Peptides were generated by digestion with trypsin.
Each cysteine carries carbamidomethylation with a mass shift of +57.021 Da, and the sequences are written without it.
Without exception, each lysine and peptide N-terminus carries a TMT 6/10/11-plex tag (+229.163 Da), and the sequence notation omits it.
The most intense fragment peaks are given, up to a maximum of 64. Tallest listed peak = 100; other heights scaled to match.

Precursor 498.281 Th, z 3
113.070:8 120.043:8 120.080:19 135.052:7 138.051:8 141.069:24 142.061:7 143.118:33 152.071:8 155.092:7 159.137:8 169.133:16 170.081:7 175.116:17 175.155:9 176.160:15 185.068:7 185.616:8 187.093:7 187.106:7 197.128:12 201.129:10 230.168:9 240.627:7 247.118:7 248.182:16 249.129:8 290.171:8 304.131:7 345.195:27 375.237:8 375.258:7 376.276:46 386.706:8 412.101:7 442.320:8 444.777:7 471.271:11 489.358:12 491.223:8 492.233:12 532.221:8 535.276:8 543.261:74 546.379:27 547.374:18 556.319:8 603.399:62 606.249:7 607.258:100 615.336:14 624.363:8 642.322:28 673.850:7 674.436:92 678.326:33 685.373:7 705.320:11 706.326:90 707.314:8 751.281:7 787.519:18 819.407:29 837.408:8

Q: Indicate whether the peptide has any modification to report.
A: Yes - oxidation on M2.

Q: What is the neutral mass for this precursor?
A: The m/z less the proton mass (1.00728), all multiplied by 3, is 1491.821 Da.

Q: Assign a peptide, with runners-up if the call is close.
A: DM[Oxidation]DVIAGGIK - strong, 90%

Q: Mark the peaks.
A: cleaved tag = 230.168, b1 = 345.195, y1 = 376.276, y2 = 489.358, b2 = 492.233, b3-64 = 543.261, y3 = 546.379, y4 = 603.399, b3 = 607.258, b4-64 = 642.322, y5 = 674.436, a4 = 678.326, b4 = 706.326, y6 = 787.519, b5 = 819.407

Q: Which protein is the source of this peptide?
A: 40S ribosomal protein S19 (HaLaN_00368, A0A699YDA6, Haematococcus lacustris), residues 135 to 144 (not unique: other genes encoding it, 1).

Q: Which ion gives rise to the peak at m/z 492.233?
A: mz=492.233; ion=b2; description=the first 2 residues (DM), charge 1+

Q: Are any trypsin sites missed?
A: None.